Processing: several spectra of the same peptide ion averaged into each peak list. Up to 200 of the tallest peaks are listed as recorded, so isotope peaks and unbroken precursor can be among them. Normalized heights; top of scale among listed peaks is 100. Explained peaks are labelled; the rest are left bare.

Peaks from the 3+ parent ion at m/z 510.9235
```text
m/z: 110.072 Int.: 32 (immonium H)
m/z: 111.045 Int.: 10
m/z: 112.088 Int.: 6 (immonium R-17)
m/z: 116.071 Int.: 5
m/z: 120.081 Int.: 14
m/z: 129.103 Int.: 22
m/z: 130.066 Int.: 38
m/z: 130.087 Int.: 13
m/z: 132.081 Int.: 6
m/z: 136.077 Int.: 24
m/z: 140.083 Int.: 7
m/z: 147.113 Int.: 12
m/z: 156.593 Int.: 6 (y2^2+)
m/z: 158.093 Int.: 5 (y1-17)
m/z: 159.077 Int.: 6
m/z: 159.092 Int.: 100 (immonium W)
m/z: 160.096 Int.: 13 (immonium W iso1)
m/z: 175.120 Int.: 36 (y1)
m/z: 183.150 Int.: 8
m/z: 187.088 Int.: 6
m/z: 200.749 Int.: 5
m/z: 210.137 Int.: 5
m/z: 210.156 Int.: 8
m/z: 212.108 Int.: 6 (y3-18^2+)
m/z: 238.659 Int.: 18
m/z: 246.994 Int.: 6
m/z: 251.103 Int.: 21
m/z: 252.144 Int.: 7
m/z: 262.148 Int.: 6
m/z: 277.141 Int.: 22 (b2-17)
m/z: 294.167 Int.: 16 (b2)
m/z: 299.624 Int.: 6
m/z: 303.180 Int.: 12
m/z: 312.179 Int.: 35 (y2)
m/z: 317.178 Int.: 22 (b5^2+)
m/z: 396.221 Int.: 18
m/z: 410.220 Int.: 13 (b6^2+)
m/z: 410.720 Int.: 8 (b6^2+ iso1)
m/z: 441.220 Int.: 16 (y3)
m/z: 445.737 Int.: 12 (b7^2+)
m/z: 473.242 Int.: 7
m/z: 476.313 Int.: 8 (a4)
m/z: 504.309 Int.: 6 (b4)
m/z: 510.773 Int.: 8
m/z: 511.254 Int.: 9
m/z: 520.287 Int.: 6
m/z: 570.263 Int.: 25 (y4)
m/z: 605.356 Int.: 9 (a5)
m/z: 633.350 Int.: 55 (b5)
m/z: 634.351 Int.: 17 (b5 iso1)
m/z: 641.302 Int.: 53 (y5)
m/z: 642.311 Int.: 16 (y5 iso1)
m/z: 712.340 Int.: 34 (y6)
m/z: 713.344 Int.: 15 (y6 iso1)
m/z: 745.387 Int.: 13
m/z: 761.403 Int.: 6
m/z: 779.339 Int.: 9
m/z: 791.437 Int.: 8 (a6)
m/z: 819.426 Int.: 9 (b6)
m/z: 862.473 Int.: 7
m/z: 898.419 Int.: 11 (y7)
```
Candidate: HRPIEWAAEEHR - confident, 99%
Monoisotopic mass: 1529.7488 Da; Intensity explained: 64%; Backbone bonds with an ion: 9 of 11; Order not shown by the fragments: H1-R2, P3-I4

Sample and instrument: The sample was sourced from Homo sapiens. Peptides were fragmented with HCD.